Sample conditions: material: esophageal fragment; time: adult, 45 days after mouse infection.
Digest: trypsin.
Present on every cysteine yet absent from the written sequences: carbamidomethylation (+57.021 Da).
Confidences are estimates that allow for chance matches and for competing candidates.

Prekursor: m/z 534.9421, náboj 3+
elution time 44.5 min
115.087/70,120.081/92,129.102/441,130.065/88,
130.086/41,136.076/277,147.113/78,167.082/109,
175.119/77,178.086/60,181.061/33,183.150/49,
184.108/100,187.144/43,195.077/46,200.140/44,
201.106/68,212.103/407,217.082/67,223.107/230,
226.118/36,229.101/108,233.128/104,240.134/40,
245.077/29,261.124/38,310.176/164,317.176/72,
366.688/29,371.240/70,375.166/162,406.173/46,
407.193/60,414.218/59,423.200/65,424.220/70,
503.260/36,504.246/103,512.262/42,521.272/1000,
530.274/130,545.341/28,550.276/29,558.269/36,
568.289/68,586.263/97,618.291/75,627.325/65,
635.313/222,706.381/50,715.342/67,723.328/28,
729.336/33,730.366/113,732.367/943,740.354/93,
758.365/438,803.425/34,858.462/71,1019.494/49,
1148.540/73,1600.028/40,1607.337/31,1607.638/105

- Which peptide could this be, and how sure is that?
  GKWSAPMIPNPNYK
ID confidence: secure, 99%

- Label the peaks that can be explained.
  * 147.113 = y_1
* 310.176 = y_2
* 424.220 = y_3
* 521.272 = y_4
* 635.313 = y_5
* 732.367 = y_6
* 366.688 = y_6++
* 530.274 = b_5
* 627.325 = b_6
* 758.365 = b_7
* 129.102 = y_1-H2O
* 130.086 = y_1-NH3
* 407.193 = y_3-NH3
* 503.260 = y_4-H2O
* 504.246 = y_4-NH3
* 618.291 = y_5-NH3
* 715.342 = y_6-NH3
* 512.262 = b_5-H2O
* 740.354 = b_7-H2O
* 730.366 = a_7
* 184.108 = internal-PN-CO
* 201.106 = internal-PM-CO
* 212.103 = internal-PN
* 229.101 = internal-PM
* 375.166 = internal-PNY
* 423.200 = internal-PNPN
* 586.263 = internal-PNPNY
* 136.076 = Imm-Y